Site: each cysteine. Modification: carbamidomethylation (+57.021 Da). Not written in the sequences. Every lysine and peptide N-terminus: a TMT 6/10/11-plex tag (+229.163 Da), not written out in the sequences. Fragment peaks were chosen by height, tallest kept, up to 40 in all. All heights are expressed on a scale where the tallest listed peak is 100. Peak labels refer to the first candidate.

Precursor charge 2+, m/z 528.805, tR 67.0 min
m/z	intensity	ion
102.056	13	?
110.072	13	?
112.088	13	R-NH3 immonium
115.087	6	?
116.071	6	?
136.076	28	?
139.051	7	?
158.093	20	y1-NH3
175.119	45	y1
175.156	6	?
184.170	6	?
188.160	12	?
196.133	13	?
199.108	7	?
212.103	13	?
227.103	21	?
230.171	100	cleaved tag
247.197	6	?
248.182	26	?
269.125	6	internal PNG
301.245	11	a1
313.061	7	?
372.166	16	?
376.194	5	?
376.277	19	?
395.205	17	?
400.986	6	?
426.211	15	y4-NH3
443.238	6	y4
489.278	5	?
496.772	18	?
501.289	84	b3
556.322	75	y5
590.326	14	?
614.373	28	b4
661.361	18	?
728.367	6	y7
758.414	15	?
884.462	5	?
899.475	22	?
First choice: VGDLPNGR
ID confidence: 0.95
Competing matches: none close
Modifications: only the fixed ones
Molecular formula: C42[13C]4H78N13[15N]O14
Explained intensity: 54%
Cleavages seen: 4 of 7
Specificity: one end was not made by the enzyme
Order not fixed by the main ion series: G2-D3, P5-G7

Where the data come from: Digestion protease: trypsin. These spectra were measured on Q Exactive HF.